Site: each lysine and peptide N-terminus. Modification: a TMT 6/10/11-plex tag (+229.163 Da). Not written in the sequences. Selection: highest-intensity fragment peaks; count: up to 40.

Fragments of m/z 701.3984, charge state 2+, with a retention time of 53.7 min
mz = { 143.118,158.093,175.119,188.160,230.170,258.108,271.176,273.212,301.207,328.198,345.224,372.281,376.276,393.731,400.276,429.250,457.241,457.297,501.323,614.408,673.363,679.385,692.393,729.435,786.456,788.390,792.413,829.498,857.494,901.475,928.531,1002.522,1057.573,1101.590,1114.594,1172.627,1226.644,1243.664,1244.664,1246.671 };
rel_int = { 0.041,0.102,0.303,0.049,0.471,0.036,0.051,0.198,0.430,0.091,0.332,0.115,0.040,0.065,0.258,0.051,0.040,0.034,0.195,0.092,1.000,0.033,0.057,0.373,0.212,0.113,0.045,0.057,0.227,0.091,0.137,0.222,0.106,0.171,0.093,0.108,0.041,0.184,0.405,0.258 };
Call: AVTLDGAAEGLR
Match probability: 99%
Next best: -
Chemical formula: C57[13C]4H105N16[15N]O20
Monoisotopic mass: 1400.7826 Da
Error: -0.3 ppm
Bond coverage: 11 of 11
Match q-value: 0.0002
Neutral mass: 1400.782 Da
Residues whose order the peaks leave open: none
Peak annotations: 158.093 [y1-NH3], 175.119 [y1], 230.170 [intact tag], 258.108 [int. AEG], 271.176 [y2-NH3], 273.212 [a1], 301.207 [b1], 328.198 [y3-NH3], 345.224 [y3], 372.281 [a2], 400.276 [b2], 457.241 [y4-NH3], 501.323 [b3], 614.408 [b4], 673.363 [y7], 692.393 [parent-H2O++], 729.435 [b5], 786.456 [b6], 788.390 [y8], 829.498 [a7], 857.494 [b7], 901.475 [y9], 928.531 [b8], 1002.522 [y10], 1057.573 [b9], 1101.590 [y11], 1114.594 [b10]

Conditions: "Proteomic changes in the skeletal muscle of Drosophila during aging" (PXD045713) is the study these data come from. In terms of species, the sample is from Drosophila melanogaster. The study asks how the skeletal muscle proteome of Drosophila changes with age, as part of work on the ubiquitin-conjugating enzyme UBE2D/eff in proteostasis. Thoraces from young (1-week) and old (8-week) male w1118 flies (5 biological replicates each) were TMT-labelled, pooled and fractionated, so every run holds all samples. The sample was digested using trypsin. Note that the data were acquired on Orbitrap Fusion with HCD fragmentation.